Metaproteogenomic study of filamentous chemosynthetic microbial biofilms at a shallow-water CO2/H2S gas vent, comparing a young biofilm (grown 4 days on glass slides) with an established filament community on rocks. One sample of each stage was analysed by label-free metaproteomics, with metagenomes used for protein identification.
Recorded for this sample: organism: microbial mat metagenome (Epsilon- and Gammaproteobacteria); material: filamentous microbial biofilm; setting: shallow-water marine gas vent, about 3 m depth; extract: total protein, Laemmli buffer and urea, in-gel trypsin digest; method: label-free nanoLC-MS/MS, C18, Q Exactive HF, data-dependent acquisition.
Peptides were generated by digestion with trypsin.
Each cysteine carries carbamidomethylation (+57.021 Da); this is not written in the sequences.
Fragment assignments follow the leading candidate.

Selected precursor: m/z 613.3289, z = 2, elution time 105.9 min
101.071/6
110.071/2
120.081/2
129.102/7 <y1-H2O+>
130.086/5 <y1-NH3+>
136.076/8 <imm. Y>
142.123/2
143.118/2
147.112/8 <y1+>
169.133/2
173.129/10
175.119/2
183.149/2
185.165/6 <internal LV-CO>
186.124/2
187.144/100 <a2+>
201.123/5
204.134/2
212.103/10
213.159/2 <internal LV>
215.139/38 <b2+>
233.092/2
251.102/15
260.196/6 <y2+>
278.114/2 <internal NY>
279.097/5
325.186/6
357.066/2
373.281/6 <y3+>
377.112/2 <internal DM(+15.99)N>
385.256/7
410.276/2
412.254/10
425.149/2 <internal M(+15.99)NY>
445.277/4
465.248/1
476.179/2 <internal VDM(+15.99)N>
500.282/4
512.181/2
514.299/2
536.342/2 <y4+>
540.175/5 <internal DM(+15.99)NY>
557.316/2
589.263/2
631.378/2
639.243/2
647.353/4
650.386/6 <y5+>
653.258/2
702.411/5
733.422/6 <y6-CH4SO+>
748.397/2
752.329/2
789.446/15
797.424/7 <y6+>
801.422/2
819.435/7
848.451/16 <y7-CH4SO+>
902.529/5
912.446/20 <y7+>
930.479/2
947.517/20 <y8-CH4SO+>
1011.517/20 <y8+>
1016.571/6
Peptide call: TLVDM(+15.99)NYLLK - firm, 99%
Theoretical neutral mass: 1224.6424 Da
Precursor error: +0.7 ppm
Share of listed intensity explained: 63%
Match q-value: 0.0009
Observed mass: 1224.643 Da
Residues whose order the peaks leave open: T1-L2
Looks chimeric with: LPNISASVGQLK (2+), giving 325.19 = b3+ | 445.28 = y4+ | 631.38 = y6+ | 702.41 = y7+ | 789.45 = y8+ | 902.53 = y9+ | 1016.57 = y10+